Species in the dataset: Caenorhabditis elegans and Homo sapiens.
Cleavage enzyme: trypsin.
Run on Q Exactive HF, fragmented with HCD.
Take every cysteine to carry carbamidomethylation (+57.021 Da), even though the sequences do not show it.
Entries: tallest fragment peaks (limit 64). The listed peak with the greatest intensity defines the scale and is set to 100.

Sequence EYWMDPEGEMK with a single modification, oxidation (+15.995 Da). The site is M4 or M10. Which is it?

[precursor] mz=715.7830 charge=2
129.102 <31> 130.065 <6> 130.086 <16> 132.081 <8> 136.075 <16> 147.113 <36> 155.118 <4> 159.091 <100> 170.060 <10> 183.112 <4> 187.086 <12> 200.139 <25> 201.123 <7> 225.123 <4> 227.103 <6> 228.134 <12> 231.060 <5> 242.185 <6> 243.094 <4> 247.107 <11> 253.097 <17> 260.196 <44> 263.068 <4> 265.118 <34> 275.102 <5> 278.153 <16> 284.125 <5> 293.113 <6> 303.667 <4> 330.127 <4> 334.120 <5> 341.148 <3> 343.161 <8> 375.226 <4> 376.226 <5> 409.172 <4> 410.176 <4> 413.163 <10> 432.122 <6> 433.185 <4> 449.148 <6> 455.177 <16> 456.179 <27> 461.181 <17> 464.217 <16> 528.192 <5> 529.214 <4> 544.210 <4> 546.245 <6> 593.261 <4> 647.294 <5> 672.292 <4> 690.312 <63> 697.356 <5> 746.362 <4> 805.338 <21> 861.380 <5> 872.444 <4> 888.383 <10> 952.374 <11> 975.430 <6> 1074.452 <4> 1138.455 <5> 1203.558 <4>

Checked against y2 at 278.153, y6 at 690.312 and y7 at 805.338: M4 fits, no fit for M10. M4 is the modified position, so the peptide reads EYWM(ox)DPEGEMK.

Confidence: 99%
Identified fragments:
  129.102 y1-H2O
  130.086 y1-NH3
  136.075 imm. Y
  147.113 y1
  159.091 imm. W
  227.103 int. PE
  263.068 int. M(ox)D
  265.118 a2
  275.102 b2-H2O
  278.153 y2
  284.125 int. PEG
  293.113 b2
  334.120 int. WM(ox)
  449.148 int. WM(ox)D
  461.181 b3-H2O
  464.217 y4
  544.210 int. PEGEM
  593.261 y5
  690.312 y6
  805.338 y7
  952.374 y8
  1074.452 y9-CH4SO
  1138.455 y9